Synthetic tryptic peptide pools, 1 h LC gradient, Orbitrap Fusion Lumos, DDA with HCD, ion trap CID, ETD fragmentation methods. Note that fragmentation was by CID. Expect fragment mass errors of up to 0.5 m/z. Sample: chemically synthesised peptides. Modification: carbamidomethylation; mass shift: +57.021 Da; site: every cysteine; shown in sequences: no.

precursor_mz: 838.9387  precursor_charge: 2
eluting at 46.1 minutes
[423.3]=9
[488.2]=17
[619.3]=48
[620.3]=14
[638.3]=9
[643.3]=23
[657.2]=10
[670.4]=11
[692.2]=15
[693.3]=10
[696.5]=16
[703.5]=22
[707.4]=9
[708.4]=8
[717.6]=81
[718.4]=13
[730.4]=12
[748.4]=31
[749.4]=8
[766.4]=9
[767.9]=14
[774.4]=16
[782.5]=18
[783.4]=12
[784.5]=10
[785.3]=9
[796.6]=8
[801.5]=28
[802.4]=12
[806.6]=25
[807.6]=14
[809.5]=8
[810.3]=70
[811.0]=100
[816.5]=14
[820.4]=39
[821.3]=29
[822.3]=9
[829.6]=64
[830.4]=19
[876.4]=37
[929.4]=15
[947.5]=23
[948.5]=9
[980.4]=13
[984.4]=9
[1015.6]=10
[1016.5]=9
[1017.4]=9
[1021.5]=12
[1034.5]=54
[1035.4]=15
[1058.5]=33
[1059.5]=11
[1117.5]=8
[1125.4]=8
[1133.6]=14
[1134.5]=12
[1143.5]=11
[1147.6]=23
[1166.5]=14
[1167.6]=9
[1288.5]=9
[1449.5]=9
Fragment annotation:
| m/z | ion |
|---|---|
| 423.3 | y_3+ +TFR |
| 619.3 | y_5+ +PV |
| 748.4 | y_6+ +E |
| 876.4 | y_7+ +Q |
| 947.5 | y_8+ +A |
| 1034.5 | y_9+ +S |
| 1147.6 | y_10+ +L |
| 643.3 | b_6+ |
| 730.4 | b_7+ +S |
| 801.5 | b_8+ +A |
| 929.4 | b_9+ +Q |
| 1058.5 | b_10+ +E |
| 1017.4 | y_9-NH3+ |
| 829.6 | p-H2O++ |
| 620.3 | y_5+ isotope |
| 749.4 | y_6+ isotope |
| 802.4 | b_8+ isotope |
| 948.5 | y_8+ isotope |
| 1035.4 | y_9+ isotope |
| 1059.5 | b_10+ isotope |
Rank 1: MAVDLLSAQEPVTFR (99%)
Modifications: none
Chemical formula: C74H121N19O23S
Calculated mass: 1675.8603 Da
Intensity explained: 38%
Bonds covered: 7 of 14